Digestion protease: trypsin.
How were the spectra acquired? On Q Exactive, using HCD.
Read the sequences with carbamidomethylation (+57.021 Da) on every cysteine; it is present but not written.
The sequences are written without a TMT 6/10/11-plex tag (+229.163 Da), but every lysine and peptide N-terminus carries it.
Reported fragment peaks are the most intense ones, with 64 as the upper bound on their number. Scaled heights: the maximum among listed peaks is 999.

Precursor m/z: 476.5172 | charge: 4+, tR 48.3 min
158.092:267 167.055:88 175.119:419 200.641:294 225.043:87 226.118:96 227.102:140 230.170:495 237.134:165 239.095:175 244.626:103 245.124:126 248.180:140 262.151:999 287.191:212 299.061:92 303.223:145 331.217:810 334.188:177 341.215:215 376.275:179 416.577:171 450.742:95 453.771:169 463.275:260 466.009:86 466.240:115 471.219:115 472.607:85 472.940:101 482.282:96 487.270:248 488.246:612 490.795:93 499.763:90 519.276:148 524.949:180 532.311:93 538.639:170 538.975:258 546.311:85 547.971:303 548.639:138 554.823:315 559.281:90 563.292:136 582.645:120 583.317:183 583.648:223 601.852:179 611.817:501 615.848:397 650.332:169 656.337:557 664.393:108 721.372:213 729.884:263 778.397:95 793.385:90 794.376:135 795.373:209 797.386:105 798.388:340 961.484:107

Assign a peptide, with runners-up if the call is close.
TPPRPQGQRPAPESR - 0.99

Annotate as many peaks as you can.
| m/z | ion |
|---|---|
| 158.092 | y1-NH3 |
| 175.119 | y1 |
| 226.118 | int PQ |
| 227.102 | int PE |
| 230.170 | tag ion |
| 244.626 | y4^2+ |
| 245.124 | y2-NH3 |
| 262.151 | y2 |
| 303.223 | a1 |
| 331.217 | b1 |
| 341.215 | b4^2+ |
| 416.577 | b9^3+ |
| 453.771 | b6^2+ |
| 471.219 | y4-NH3 |
| 472.607 | b11^3+ |
| 472.940 | b11^3+ 13C |
| 482.282 | b7^2+ |
| 488.246 | y4 |
| 524.949 | y14^3+ |
| 546.311 | b8^2+ |
| 547.971 | b13^3+ |
| 559.281 | y5 |
| 563.292 | y10^2+ |
| 611.817 | y11^2+ |
| 615.848 | b9-NH3^2+ |
| 656.337 | y6 |
| 664.393 | b4-NH3 |
| 729.884 | y13-NH3^2+ |

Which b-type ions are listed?
b1, b4, b6, b7, b8, b9, b11 and b13.

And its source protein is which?
E3 ubiquitin-protein ligase RNF5 (RNF5, Q99942), residues 94 to 108.